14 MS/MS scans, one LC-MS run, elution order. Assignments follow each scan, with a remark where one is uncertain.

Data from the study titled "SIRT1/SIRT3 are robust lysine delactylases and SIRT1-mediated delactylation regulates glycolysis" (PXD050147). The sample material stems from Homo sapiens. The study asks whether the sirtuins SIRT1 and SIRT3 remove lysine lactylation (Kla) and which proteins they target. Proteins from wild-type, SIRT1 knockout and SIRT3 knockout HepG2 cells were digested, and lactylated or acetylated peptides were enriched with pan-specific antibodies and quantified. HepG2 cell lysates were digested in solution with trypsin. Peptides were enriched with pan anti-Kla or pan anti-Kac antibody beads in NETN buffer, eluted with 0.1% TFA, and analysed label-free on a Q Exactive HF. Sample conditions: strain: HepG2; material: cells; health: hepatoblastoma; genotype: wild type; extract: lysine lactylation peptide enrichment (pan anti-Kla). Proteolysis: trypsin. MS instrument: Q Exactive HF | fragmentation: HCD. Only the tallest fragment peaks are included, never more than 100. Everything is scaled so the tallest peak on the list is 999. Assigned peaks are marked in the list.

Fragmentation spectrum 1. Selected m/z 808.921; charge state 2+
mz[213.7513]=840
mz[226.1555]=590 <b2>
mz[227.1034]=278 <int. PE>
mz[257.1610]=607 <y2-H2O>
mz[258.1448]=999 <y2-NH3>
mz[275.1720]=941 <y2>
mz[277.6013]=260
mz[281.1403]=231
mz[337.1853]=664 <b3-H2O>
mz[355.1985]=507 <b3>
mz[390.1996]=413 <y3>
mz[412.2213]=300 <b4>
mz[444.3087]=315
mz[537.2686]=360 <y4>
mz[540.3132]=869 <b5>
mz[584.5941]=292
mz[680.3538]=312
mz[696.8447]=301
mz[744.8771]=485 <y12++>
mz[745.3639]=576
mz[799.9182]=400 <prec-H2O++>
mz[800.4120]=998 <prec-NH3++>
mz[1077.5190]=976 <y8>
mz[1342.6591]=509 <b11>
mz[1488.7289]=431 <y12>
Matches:
#1 KPEGKPDQK(lac)FDQK | probable, 85%
Chemical formula: C71H113N19O24
Share of listed intensity explained: 77%
Source protein: Matrin-3 (MATR3, P43243)

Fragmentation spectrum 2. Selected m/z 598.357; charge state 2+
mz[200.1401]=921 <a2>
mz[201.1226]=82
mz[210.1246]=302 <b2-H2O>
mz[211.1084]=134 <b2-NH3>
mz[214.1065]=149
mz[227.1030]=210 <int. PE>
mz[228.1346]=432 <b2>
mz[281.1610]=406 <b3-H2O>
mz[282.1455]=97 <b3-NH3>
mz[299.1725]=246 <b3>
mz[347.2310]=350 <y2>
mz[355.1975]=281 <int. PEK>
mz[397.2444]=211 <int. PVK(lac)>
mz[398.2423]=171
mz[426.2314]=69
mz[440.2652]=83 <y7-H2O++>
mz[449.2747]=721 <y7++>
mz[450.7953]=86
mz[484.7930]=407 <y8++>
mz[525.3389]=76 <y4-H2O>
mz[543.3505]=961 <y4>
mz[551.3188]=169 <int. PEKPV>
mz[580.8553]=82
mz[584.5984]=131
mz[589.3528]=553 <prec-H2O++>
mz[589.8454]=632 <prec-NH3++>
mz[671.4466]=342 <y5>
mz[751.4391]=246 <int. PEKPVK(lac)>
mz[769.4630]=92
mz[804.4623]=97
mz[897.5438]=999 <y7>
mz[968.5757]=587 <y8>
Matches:
#1 QVAPEKPVK(lac)K | favoured, 65%
#2 QVAPEKPVKK(lac) | outside chance, 10%
Same sequence; the site is what is uncertain.

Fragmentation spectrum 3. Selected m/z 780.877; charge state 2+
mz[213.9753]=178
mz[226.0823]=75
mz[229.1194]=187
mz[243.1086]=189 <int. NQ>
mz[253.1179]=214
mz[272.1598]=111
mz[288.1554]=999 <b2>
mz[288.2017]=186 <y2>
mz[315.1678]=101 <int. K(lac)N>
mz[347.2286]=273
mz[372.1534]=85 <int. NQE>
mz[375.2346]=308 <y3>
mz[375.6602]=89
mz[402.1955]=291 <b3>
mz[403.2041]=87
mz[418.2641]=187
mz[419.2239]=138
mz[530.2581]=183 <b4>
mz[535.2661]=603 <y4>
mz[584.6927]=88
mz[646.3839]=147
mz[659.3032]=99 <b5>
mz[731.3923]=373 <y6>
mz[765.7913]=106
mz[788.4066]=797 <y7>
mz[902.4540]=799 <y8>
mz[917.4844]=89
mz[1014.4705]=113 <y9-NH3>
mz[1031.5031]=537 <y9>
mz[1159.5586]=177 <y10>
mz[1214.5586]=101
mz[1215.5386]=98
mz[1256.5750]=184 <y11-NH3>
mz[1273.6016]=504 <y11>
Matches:
#1 SK(lac)NQENGPVC(cam)SLR | probable, 90%
Chemical formula: C62H105N21O24S
Share of listed intensity explained: 75%
Source protein: Ubiquitin carboxyl-terminal hydrolase 3 (USP3, Q9Y6I4)

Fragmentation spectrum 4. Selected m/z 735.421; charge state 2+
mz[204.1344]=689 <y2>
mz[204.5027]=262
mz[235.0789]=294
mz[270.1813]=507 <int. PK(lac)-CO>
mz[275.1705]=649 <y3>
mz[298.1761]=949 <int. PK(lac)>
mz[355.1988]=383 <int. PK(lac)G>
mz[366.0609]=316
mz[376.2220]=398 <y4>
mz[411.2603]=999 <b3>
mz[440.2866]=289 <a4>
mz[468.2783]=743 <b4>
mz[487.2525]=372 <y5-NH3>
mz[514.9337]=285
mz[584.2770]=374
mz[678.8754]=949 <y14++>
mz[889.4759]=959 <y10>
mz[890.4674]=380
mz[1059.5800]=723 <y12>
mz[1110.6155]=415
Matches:
#1 LPK(lac)GISAGAVQTAGK | favoured, 75%

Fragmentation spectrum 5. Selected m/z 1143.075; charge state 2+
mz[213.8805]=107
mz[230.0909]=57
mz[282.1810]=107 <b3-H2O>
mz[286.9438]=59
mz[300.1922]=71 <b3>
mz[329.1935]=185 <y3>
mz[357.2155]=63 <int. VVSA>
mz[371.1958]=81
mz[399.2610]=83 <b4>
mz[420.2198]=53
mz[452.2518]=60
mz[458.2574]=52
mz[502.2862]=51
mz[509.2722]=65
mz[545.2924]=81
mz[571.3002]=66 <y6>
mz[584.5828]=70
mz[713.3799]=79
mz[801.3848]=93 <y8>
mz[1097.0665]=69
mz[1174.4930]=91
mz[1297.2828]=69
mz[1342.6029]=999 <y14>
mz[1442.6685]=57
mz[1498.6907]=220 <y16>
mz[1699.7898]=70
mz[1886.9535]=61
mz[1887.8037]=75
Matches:
#1 ISVVSATKGVPAGNSDTEGGQPGR with an M+1 precursor | probable, 90%
Chemical formula: C94H158N30O36
Share of listed intensity explained: 59%
Source protein: Apoptotic chromatin condensation inducer in the nucleus (ACIN1, Q9UKV3)

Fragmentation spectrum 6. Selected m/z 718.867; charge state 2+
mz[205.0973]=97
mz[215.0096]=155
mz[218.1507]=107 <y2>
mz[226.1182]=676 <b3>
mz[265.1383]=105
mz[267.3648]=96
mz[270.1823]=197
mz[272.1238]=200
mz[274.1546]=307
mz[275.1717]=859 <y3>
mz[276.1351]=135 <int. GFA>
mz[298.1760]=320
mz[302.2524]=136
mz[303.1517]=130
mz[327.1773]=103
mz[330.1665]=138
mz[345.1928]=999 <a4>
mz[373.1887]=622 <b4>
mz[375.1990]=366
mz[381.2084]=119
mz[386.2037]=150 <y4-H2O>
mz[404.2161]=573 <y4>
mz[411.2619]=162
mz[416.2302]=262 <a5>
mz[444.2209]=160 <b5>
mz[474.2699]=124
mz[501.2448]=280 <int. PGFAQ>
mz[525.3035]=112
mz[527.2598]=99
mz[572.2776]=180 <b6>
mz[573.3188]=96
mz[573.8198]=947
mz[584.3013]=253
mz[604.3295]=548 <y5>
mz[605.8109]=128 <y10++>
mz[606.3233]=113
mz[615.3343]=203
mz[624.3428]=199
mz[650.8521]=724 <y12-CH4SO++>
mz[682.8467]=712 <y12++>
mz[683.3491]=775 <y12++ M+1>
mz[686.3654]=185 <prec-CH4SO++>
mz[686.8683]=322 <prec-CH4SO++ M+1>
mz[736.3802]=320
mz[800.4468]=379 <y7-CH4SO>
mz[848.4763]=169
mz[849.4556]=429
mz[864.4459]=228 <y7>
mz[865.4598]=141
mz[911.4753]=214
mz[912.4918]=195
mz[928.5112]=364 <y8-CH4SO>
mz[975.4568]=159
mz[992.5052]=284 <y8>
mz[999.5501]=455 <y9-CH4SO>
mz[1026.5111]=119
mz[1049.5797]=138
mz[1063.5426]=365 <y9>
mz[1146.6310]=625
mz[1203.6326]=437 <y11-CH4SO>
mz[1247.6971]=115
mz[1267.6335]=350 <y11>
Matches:
#1 APGFAQM(ox)LK(lac)EGAK with an M+1 precursor | probable, 90%
Chemical formula: C63H102N16O20S
Share of listed intensity explained: 60%
Source protein: T-complex protein 1 subunit theta (CCT8, P50990)

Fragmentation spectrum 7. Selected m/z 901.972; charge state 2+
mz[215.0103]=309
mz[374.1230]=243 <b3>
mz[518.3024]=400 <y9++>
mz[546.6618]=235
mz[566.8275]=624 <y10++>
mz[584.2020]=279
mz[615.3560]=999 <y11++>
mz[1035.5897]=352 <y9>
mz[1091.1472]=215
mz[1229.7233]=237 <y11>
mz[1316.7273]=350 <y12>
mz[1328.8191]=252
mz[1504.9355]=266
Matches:
#1 EDEISPPPPNPVVK(lac)GR | uncertain, 40%

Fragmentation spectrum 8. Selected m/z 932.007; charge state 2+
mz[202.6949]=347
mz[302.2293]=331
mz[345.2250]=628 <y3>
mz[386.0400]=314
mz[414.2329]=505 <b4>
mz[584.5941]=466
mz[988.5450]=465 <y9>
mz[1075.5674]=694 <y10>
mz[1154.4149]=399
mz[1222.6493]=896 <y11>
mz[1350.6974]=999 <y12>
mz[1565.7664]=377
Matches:
#1 GKLDVQFSGLTK(lac)GDAVR | outside chance, 35%

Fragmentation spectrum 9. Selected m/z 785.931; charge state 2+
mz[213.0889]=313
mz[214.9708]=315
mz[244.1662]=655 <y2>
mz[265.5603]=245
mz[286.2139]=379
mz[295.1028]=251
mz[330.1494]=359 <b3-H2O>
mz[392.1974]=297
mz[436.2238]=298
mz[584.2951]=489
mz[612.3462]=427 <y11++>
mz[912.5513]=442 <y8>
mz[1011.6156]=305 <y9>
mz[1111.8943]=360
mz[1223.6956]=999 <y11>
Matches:
#1 ISM(ox)PDVGLNLK(lac)APK | outside chance, 35%

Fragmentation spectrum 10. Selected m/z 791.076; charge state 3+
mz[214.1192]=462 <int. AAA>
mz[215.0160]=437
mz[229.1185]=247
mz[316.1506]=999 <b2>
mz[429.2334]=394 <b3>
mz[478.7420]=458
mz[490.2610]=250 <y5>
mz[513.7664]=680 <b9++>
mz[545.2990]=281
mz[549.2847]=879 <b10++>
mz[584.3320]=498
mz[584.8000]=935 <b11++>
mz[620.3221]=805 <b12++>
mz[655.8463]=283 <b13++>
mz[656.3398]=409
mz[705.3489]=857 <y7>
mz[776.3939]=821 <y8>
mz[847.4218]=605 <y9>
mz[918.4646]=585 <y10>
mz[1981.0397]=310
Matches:
#1 DK(lac)LAQQQAAAAAAAAAAASQQGSAK with an M+1 precursor | probable, 90%
Chemical formula: C97H164N32O37
Share of listed intensity explained: 76%
Source protein: F-box-like/WD repeat-containing protein TBL1XR1 (TBL1XR1, Q9BZK7)

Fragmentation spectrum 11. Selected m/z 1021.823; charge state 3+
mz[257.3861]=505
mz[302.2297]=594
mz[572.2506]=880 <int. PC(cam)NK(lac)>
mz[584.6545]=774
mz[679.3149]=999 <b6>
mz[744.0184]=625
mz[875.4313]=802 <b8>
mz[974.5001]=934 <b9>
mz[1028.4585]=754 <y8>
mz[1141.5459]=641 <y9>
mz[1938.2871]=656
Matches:
#1 ELHGQNPVVTPC(cam)NK(lac)QFLSQFEM(ox)QSR with an M+1 precursor | uncertain, 40%

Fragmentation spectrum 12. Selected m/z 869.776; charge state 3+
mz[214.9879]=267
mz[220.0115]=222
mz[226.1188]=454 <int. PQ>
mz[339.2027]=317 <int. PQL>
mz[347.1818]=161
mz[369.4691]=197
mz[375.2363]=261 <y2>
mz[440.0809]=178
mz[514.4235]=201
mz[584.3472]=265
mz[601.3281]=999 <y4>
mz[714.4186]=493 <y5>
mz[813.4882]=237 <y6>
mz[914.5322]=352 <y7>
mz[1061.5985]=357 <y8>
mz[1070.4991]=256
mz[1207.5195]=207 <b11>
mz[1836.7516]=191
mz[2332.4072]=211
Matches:
#1 KIEEAM(ox)DGSETPQLFTVLPEK(lac)R with an M+1 precursor | uncertain, 40%

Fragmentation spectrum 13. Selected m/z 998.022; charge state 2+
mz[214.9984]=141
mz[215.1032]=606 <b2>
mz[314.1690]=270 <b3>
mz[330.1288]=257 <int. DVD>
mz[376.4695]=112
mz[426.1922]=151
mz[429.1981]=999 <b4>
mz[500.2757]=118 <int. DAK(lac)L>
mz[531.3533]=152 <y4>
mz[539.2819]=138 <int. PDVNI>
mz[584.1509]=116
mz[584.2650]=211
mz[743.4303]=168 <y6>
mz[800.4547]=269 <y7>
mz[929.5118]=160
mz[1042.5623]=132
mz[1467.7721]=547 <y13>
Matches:
#1 VDVDVPDVNIEGPDAK(lac)LK | probable, 85%
Chemical formula: C87H143N21O32
Share of listed intensity explained: 78%
Source protein: Neuroblast differentiation-associated protein AHNAK (AHNAK, Q09666)

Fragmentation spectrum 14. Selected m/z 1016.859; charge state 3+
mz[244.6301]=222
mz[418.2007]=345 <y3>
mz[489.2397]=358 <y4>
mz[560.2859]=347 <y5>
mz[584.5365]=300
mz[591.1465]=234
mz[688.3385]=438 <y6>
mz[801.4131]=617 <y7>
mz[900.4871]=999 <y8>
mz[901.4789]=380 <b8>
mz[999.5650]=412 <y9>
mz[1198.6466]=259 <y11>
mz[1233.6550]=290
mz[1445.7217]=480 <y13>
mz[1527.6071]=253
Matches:
#1 ATKVGK(lac)DELFALEQSC(cam)AQVVLQAANER with an M+1 precursor | outside chance, 25%
#2 ATK(lac)VGKDELFALEQSC(cam)AQVVLQAANER with an M+1 precursor | outside chance, 10%
Same sequence; the site is what is uncertain.